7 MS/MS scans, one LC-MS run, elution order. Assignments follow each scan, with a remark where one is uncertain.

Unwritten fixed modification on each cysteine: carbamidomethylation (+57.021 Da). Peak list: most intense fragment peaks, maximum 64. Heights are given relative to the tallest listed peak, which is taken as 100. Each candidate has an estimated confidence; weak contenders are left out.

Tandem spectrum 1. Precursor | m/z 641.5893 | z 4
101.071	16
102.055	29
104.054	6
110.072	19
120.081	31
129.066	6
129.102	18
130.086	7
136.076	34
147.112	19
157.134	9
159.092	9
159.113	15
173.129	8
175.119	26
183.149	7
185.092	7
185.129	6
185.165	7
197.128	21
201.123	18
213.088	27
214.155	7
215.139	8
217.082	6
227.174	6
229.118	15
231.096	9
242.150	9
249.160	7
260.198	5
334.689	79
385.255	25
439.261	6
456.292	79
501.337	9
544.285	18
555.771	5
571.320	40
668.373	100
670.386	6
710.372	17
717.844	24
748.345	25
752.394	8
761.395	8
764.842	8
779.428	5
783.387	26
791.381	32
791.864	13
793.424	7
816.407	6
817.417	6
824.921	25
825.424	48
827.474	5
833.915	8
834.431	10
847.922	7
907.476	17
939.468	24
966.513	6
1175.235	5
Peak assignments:
a1: 101.071
immonium E: 102.055
immonium M: 104.054
immonium H: 110.072
int. LS-CO: 173.129
y1: 175.119
int. DP-CO: 185.092
int. LS: 201.123
int. DP: 213.088
a2: 214.155
int. LL: 227.174
int. LD: 229.118
int. TE: 231.096
b2: 242.150
y6 2+: 334.689
y3: 385.255
y4: 456.292
b10-NH3 2+: 555.771
y5: 571.320
y6: 668.373
b13-NH3 2+: 710.372
b7: 783.387
b15-H2O 2+: 824.921
b15-NH3 2+: 825.424
b17-NH3 2+: 939.468
Putative peptide: QLLSHM[+15.9949]GSTRPLVTELDPDAPIR at M+1
Confidence: 90%

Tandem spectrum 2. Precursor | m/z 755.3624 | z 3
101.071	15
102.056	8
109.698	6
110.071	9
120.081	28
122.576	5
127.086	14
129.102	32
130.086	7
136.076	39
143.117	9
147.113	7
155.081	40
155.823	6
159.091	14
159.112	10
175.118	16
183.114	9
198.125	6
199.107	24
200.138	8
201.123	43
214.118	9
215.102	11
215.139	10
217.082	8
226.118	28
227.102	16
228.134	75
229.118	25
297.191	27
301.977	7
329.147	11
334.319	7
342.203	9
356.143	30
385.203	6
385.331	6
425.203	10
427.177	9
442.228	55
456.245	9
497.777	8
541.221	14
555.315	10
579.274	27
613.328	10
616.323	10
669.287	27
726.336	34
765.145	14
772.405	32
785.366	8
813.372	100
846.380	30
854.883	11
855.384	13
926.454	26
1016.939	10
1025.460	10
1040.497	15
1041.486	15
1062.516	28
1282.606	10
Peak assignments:
immonium Q: 101.071
immonium E: 102.056
immonium F: 120.081
y1: 175.118
a2: 200.138
b2: 228.134
int. NVD: 329.147
int. PEE: 356.143
b4-NH3: 425.203
b4: 442.228
int. PEEAN: 541.221
b5: 555.315
y5: 579.274
y6: 726.336
y7: 813.372
y15-NH3 2+: 846.380
y15 2+: 854.883
y15 2+ 13C: 855.384
y8: 926.454
y9: 1040.497
y11: 1282.606
Putative peptide: INVDIPEEANQNLSFSSTER at M+1
Confidence: 60%
Other candidates: INVDIPEEAN[+0.9840]QNLSFSSTER 20%; INVDIPEEANQN[+0.9840]LSFSSTER 10%; INVDIPEEANQ[+0.9840]NLSFSSTER 5%
The 1 Da shift has two readings: isotope or deamidation.

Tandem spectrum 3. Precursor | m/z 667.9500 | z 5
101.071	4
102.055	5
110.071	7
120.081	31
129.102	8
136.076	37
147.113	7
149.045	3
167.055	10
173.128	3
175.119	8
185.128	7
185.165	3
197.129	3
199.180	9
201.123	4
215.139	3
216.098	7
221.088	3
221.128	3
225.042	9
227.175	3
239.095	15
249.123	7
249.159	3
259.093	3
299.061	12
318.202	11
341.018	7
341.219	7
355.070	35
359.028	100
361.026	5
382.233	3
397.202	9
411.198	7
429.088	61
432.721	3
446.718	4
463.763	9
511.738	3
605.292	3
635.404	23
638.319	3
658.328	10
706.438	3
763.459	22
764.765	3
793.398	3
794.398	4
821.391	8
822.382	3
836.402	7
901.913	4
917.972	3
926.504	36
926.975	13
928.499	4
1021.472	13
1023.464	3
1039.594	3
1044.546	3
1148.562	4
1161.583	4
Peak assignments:
immonium Q: 101.071
immonium E: 102.055
immonium H: 110.071
immonium F: 120.081
immonium Y: 136.076
y1: 175.119
a2: 249.123
y5 2+: 318.202
y7 2+: 382.233
b6 2+: 411.198
b7 2+: 446.718
y8 2+: 463.763
y5: 635.404
b5: 658.328
y6: 706.438
y7: 763.459
a6: 793.398
a6 13C: 794.398
b6: 821.391
b16-NH3 2+: 917.972
y8: 926.504
b8: 1021.472
y9: 1039.594
Putative peptide: FERPQYAEILLAHPDAPMSQIYGAPHLLR at M+2
Confidence: 85%

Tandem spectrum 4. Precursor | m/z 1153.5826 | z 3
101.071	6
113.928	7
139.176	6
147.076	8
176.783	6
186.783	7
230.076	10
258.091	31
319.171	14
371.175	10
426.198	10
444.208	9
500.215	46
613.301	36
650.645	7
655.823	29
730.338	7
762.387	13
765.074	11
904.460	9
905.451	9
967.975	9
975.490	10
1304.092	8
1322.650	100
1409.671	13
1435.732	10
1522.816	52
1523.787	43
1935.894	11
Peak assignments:
immonium Q: 101.071
int. PC: 258.091
y3: 319.171
int. LPC: 371.175
int. PCLE: 500.215
y12 2+: 613.301
b14 2+: 655.823
b7: 730.338
y7: 762.387
y9: 904.460
y18 2+: 967.975
y10: 975.490
y13: 1322.650
y14: 1435.732
b16: 1522.816
Putative peptide: SQAASERPVAGQAGVLPCLELPSYAAACALVGSR at M+2
Confidence: 90%

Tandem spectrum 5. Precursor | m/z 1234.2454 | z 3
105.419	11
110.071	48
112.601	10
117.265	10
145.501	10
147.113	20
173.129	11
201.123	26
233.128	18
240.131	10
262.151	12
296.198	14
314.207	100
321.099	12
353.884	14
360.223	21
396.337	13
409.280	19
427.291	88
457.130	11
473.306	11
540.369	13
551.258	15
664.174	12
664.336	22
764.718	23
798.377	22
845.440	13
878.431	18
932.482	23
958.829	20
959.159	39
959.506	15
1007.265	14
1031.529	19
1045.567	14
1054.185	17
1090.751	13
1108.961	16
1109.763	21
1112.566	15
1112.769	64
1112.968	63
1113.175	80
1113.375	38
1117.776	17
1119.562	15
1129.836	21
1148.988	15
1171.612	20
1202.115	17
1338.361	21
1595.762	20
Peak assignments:
y1: 147.113
a2: 173.129
b2: 201.123
b3-H2O: 296.198
b3: 314.207
y3: 360.223
b4-H2O: 409.280
b4: 427.291
y4: 473.306
b5: 540.369
y14 2+: 798.377
y10: 1119.562
y14: 1595.762
Putative peptide: SLLLLPGLENVEMM[+15.9949]DESSEPYSESTENSQLNVK at M+2
Confidence: 40%
Other candidates: SLLLLPGLENVEM[+15.9949]MDESSEPYSESTENSQLNVK at M+2 40%; SLLLLPGLEN[+0.9840]VEM[+15.9949]MDESSEPYSESTENSQLNVK at M+1 10%

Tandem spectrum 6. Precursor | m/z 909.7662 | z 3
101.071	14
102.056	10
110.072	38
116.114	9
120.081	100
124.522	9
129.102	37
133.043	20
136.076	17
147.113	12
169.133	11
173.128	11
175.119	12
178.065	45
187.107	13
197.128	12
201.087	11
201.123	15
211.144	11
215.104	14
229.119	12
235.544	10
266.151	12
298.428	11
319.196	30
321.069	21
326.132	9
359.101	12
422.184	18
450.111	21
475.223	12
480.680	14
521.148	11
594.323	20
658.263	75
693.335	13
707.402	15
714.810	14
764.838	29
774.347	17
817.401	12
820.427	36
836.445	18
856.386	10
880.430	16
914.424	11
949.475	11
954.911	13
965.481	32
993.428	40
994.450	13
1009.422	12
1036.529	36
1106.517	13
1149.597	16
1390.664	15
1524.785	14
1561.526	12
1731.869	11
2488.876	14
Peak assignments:
immonium Q: 101.071
immonium E: 102.056
immonium H: 110.072
immonium F: 120.081
y1-H2O: 129.102
a1: 133.043
y1: 147.113
int. VD-CO: 187.107
int. EA: 201.087
y2-NH3: 201.123
int. VD: 215.104
int. DL: 229.119
y3: 319.196
b2: 321.069
b3: 450.111
b4: 521.148
y5: 594.323
b11 2+: 658.263
y6: 707.402
b12 2+: 714.810
y7: 836.445
y8: 965.481
y9: 1036.529
y10: 1149.597
y13: 1524.785
Putative peptide: CCEAVCAHLVDLFLAEEIFQTAK at M+3
Confidence: 99%

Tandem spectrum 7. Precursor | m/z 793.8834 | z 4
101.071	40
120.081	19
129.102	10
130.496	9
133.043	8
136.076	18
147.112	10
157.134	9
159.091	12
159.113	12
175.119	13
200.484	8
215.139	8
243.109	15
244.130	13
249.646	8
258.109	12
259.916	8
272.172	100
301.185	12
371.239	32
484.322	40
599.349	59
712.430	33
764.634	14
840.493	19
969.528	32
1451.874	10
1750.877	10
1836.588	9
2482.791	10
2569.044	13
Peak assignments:
a1: 101.071
immonium F: 120.081
immonium C(cam): 133.043
y1: 175.119
int. TL: 215.139
b2: 243.109
int. QE: 258.109
y2: 272.172
y3: 371.239
y4: 484.322
y5: 599.349
y6: 712.430
y7: 840.493
y8: 969.528
Putative peptide: QNIAETLHFLLCGASN[+0.9840]GSCQEQIDLVPR at M+1
Confidence: 85%

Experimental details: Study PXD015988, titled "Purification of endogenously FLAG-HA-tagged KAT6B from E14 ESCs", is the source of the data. Species sampled: Mus musculus. Recorded for this sample: strain: E14 embryonic stem cells; material: nuclear extract; genotype: endogenous N-terminal FLAG-HA-tagged Kat6b; treatment: FLAG affinity purification, bait KAT6B; extract: anti-FLAG pull-down eluate, in-gel trypsin digest. Digestion: trypsin. Peptides were fragmented with HCD and the spectra were recorded on Orbitrap Fusion Lumos.